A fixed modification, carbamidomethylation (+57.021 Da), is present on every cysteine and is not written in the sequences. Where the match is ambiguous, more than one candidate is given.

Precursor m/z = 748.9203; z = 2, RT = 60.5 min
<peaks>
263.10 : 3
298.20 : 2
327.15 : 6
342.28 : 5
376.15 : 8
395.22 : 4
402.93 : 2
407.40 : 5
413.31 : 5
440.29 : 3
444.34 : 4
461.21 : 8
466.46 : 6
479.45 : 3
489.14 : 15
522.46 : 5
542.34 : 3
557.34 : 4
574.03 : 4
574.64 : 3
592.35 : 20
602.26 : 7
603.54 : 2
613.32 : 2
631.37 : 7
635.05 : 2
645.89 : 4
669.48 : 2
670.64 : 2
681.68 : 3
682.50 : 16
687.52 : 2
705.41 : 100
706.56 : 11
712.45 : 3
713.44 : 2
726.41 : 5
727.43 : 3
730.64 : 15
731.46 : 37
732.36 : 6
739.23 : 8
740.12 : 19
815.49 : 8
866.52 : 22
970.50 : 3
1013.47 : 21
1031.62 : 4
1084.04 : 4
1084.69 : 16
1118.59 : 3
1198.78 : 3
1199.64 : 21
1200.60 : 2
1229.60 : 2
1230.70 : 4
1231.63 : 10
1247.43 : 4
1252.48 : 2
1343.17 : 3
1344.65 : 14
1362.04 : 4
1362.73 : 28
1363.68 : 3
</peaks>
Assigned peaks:
b2 298.20
b3-H2O 395.22
b3 413.31
y4 466.46
b5-H2O 613.32
b5 631.37
y6 682.50
b6-H2O 726.41
precursor-H2O 2+ 740.12
b7 815.49
y8 866.52
b9-H2O or y9 1013.47
b9 1031.62
y10 1084.69
b10 1118.59
y11 1199.64
y11 isotope 1200.60
b11 1231.63
b12 1344.65
y12 1362.73
y12 isotope 1363.68
Possible identities:
1. K(+6)YDAFLASESLIK(+6) [confident]
Modifications: a heavy SILAC label on K1 and a heavy SILAC label on K13 | Theoretical neutral mass: 1495.8325 Da | Error: -4.3 ppm | Explained intensity: 39% | From protein: Large ribosomal subunit protein uL1 (Rpl10a, P53026) | Organism: Mus musculus | Neutral mass: 1495.826 Da | Order not fixed by the main ion series: A4-F5, L6-A7, S8-E9

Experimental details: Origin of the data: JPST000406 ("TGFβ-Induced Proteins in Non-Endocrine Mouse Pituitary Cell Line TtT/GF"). Taxon: Mus musculus. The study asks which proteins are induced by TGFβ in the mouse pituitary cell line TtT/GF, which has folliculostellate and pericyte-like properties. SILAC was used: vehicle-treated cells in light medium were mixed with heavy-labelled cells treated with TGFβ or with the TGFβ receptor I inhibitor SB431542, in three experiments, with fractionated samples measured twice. Experimental condition: strain: TtT/GF; material: cultured cells; silac mix: vehicle (light) and TGFβ (heavy); fraction: fraction 10. The enzyme used for digestion was trypsin. MS instrument: LTQ Orbitrap. Fragments were measured at unit resolution, so match them within 0.5 m/z.